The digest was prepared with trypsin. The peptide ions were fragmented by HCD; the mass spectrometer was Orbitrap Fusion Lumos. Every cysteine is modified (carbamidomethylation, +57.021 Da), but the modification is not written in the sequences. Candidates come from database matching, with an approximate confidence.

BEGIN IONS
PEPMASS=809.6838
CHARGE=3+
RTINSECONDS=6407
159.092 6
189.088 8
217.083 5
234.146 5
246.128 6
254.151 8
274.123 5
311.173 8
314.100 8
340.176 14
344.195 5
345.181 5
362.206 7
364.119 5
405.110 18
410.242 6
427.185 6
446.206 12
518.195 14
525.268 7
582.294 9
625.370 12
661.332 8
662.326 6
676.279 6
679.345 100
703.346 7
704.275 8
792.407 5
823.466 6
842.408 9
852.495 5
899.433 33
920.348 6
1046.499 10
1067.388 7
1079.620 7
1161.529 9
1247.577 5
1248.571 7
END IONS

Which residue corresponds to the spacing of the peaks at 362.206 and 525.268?
Observed 163.062, residue mass 163.063, matched to tyrosine (Y).

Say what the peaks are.
y2 +SK 234.146; y3 +Q 362.206; y4 +Y 525.268; y5 +G 582.294; y6 +P 679.345; y6++ 340.176; y7 +Y 842.408; y8 +G 899.433; y9 +F 1046.499; y11 +SN 1247.577; b3 +N(deam)EC 405.110; b4 +L 518.195; b5 +W 704.275; b7 +TD 920.348; b8 +M(ox) 1067.388; y3-H2O 344.195; y3-NH3 345.181; y6-H2O 661.332; a2 217.083; a5 676.279; int(CL-CO) 246.128; int(CL) 274.123; int(TDM(ox)) 364.119; int(PGYQ) 446.206; imm W 159.092; y11 13C 1248.571

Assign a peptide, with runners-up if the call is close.
  N(deam)ECLWTDM(ox)LSNFGYPGYQSK - 0.98